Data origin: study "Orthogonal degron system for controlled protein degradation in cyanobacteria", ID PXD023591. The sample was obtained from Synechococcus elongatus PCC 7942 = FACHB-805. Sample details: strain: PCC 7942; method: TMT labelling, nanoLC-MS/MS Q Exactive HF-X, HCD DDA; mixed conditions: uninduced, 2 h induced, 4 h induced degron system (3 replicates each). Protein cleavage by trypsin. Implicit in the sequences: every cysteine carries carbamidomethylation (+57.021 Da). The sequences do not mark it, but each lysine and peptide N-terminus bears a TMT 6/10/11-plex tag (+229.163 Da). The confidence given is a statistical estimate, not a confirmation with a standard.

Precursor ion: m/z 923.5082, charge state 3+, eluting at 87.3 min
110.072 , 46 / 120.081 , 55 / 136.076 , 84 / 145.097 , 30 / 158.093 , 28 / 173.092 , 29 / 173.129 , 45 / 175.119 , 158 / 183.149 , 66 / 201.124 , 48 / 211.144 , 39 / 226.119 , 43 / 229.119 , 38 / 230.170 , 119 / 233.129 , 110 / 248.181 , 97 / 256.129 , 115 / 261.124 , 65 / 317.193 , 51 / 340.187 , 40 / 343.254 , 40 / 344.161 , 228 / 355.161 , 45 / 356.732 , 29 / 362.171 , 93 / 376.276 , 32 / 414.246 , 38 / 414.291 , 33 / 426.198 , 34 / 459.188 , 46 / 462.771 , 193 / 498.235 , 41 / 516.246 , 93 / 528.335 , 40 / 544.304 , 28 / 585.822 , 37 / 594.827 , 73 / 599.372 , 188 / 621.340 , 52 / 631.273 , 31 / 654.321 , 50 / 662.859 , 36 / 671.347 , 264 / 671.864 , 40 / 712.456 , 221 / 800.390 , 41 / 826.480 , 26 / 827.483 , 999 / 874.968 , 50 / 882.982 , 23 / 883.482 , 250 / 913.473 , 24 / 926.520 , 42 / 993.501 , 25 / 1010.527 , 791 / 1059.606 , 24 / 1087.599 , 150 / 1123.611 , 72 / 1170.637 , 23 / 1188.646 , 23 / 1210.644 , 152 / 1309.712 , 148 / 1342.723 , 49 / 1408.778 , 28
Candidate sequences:
1) LAGGAIDPYTATVVSIPIEPQEAAR 0.99
Theoretical neutral mass: 2767.4959 Da | Mass error: +2.5 ppm | Intensity explained: 76% | Cleavages seen: 18 of 24 | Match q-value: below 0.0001
Assigned peaks: [(827.483, "b7"), (1010.527, "y9"), (671.347, "y6"), (344.161, "internal-PYT-H2O"), (712.456, "b6"), (599.372, "b5"), (175.119, "y1"), (1210.644, "y11"), (1087.599, "b9"), (1309.712, "y12"), (230.170, "whole tag"), (233.129, "internal-PY-CO"), (362.171, "internal-PYT"), (136.076, "imm(Y)"), (1123.611, "y10"), (183.149, "internal-IP-CO"), (261.124, "internal-PY"), (317.193, "y3"), (654.321, "y6-NH3"), (1342.723, "b12-H2O"), (201.124, "internal-TV"), (355.161, "internal-EPQ"), (173.129, "internal-TV-CO"), (226.119, "internal-PQ"), (800.390, "y7"), (528.335, "b4"), (340.187, "internal-PIE"), (343.254, "b1"), (211.144, "internal-IP"), (229.119, "internal-ID"), (426.198, "internal-PQEA"), (414.291, "b2"), (145.097, "internal-TA-CO"), (173.092, "internal-TA"), (158.093, "y1-NH3"), (1408.778, "y13"), (993.501, "y9-NH3"), (913.473, "y8"), (1059.606, "a9"), (1188.646, "b10"), (1170.637, "b10-H2O")]